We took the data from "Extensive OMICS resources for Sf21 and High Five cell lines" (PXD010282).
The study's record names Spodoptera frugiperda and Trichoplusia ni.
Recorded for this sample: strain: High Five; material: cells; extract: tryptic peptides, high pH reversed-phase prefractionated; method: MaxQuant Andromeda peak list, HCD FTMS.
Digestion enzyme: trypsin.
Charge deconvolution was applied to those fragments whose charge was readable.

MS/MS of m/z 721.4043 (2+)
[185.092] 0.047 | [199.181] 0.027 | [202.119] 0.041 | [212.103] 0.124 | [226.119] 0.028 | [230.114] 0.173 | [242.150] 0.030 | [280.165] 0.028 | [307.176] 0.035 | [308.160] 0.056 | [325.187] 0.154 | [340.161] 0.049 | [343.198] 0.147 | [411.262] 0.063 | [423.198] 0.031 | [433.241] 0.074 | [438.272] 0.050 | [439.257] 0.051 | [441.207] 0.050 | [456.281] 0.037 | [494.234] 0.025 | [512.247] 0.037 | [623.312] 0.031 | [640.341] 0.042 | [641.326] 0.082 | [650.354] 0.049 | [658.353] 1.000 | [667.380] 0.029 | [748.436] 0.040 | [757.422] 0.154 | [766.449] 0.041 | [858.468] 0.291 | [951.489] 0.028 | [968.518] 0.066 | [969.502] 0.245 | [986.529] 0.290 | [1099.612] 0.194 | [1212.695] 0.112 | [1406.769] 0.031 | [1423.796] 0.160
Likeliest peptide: QTLIQTVPQNTAK
How sure: confident
Mods: none
Elemental formula: C62H108N18O21
Monoisotopic mass: 1440.7936 Da
Cleavages seen: 7 of 12
From protein: Uncharacterized protein LOC113503390 (LOC113503390, A0A7E5WL96)
Protein positions: 1421-1433
Peak identities: 202.12: a2; 212.10: b2-H2O; 226.12: PQ internal; 230.11: b2; 242.15: IQ internal; 325.19: b3-H2O; 340.16: PQN internal; 343.20: b3; 433.24: y4; 438.27: b4-H2O; 439.26: b4-NH3; 441.21: PQNT internal; 456.28: b4; 512.25: PQNTA internal; 640.34: y6-H2O; 641.33: y6-NH3; 658.35: y6; 667.38: b6-H2O; 757.42: y7; 766.45: b7-H2O; 858.47: y8; 968.52: y9-H2O; 969.50: y9-NH3; 986.53: y9; 1099.61: y10; 1212.70: y11